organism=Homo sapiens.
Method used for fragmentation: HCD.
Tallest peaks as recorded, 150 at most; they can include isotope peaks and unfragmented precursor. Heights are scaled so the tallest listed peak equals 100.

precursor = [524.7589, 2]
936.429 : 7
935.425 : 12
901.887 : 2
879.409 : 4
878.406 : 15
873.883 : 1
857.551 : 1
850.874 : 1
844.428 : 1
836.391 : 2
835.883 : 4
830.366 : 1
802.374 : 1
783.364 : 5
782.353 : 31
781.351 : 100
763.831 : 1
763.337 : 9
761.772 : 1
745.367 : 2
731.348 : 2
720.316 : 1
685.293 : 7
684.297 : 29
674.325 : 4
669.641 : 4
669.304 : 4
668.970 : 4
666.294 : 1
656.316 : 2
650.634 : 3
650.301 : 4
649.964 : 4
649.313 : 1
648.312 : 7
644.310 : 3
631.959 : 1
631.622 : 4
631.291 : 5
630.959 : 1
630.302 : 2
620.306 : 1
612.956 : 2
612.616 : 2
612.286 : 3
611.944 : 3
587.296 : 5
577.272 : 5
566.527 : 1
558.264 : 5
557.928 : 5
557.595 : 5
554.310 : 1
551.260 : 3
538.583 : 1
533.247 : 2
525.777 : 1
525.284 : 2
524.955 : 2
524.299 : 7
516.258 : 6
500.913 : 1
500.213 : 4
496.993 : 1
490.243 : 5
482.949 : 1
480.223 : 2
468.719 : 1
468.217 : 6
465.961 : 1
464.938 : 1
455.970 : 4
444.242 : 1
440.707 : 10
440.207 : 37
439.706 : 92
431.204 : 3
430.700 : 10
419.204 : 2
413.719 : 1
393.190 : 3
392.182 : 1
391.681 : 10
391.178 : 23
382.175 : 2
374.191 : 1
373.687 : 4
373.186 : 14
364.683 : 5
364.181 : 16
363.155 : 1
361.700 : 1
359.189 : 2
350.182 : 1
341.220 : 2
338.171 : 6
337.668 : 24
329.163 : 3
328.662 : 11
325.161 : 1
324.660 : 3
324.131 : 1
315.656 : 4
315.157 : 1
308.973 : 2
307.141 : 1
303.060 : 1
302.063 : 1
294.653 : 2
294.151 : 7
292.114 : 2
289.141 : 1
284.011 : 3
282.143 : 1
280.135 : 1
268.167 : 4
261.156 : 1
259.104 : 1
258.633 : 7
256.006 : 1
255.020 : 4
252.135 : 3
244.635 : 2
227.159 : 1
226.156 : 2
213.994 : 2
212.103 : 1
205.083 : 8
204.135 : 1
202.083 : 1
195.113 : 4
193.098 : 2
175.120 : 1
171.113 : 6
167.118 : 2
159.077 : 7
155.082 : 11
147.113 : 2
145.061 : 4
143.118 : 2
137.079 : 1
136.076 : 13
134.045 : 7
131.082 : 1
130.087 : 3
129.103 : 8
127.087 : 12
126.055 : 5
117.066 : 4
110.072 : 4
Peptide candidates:
  LGPPPSHASAD [99%]
Formula: C45H69N13O16
Precursor mass error: +4.5 ppm
Share of listed intensity explained: 62%
Cleavages seen: 9 of 10
Protein: PWWP domain-containing DNA repair factor 3A (PWWP3A, Q2TAK8)
Neutral mass: 1047.503 Da
Ion assignments: 110.072: imm H, 127.087: int GP-CO, 131.082: int AS-CO, 134.045: y1, 143.118: a2, 155.082: int GP, 159.077: int AS, 167.118: int PP-CO, 171.113: b2, 195.113: int PP, 205.083: y2, 252.135: int GPP, 268.167: b3, 282.143: int PPS, 292.114: y3, 363.155: y4, 382.175: y8-H2O++, 391.178: y8++, 391.681: y8++ isotope, 392.182: y8++ 2nd isotope, 393.190: int PSHA, 413.719: b9-H2O++, 419.204: int PPSH, 430.700: y9-H2O++, 431.204: y9-H2O++ isotope, 439.706: y9++, 440.207: y9++ isotope, 440.707: y9++ 2nd isotope, 468.217: y10++, 468.719: y10++ isotope, 480.223: int PSHAS, 490.243: int PPSHA, 500.213: y5, 516.258: int PPPSH, 551.260: int PSHASA, 577.272: int PPSHAS, 587.296: int PPPSHA, 684.297: y7, 763.337: y8-H2O, 781.351: y8, 782.353: y8 isotope, 783.364: y8 2nd isotope, 844.428: b9, 878.406: y9, 879.409: y9 isotope, 935.425: y10, 936.429: y10 isotope